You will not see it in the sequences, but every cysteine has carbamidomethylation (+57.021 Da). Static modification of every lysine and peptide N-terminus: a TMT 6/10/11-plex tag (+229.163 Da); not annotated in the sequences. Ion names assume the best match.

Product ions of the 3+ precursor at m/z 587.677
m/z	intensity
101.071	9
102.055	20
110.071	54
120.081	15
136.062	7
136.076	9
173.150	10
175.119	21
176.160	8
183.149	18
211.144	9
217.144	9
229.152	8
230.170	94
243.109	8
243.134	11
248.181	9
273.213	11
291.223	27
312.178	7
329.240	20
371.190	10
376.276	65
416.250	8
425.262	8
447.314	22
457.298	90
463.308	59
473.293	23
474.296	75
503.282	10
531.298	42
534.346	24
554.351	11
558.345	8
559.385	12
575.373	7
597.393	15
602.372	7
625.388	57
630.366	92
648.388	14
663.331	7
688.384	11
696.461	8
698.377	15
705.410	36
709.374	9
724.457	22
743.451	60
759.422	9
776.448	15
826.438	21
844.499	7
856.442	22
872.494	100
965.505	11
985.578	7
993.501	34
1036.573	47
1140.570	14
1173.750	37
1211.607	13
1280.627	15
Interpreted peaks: 230.170 intact tag, 457.298 b2, 625.388 b4, 110.071 H immonium, 1036.573 y8, 724.457 b5, 826.438 y6, 175.119 y1, 329.240 b1, 698.377 y5, 597.393 a4, 554.351 b3, 101.071 Q immonium, 696.461 a5, 425.262 y3, 312.178 y2
Assignment: VQPAVPLQCLLHR via the M+1 peak
Estimated probability: 90%
Molecular formula: C76[13C]4H135N22[15N]O19S | Monoisotopic mass: 1759.0130 Da | Bond coverage: 10 of 12 | Precursor neutral mass: 1760.009 Da (M+1 peak)
Likely interfering peptide: TGLELEIEDKR (3+), giving 630.366 b4, 743.451 b5, 776.448 y4, 872.494 b6, 985.578 b7

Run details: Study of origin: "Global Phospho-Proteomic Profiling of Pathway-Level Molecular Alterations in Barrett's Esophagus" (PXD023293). Taxon: Homo sapiens. The sample: material: esophageal biopsy; multiplexed: Barrett's esophagus, paired adjacent normal and non-Barrett's control biopsies. Enzyme used for proteolysis: trypsin. Acquisition instrument: Q Exactive HF-X. Fragments with a clear isotope pattern were recalculated as singly charged ions.